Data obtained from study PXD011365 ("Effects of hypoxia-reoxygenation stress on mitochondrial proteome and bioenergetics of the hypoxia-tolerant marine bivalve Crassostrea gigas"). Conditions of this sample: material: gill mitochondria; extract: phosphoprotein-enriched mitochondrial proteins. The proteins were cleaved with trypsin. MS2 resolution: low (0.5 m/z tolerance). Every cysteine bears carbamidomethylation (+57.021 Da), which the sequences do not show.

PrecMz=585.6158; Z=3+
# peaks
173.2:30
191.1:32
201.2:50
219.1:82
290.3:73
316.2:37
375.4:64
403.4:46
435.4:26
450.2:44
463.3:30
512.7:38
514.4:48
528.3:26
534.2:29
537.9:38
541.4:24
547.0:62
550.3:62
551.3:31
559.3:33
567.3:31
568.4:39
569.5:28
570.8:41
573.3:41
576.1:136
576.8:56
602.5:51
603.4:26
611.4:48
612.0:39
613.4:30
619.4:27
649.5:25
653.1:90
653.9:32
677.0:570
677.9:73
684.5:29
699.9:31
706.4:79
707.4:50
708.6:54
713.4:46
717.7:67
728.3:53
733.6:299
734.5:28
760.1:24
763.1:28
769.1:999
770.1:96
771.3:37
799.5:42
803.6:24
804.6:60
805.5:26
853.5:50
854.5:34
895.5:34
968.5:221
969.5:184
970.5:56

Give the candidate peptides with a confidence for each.
FAAIMEGHVADYFAGR (confident, 99%)

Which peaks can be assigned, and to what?
191.1 = a2; 201.2 = b2-18; 219.1 = b2; 290.3 = b3; 403.4 = b4; 534.2 = b5; 547.0 = y10^2; 611.4 = y11^2; 613.4 = y5; 653.1 = b12^2; 677.0 = y12^2; 728.3 = y6; 733.6 = y13^2; 769.1 = y14^2; 799.5 = y7; 804.6 = y15^2

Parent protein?
Glutamate receptor U1 (CGI_10003728, K1RDQ6), residues 375 to 390; it is shared, with other genes numbering 1.

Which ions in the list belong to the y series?
y5, y6, y7, y10, y11, y12, y13, y14 and y15.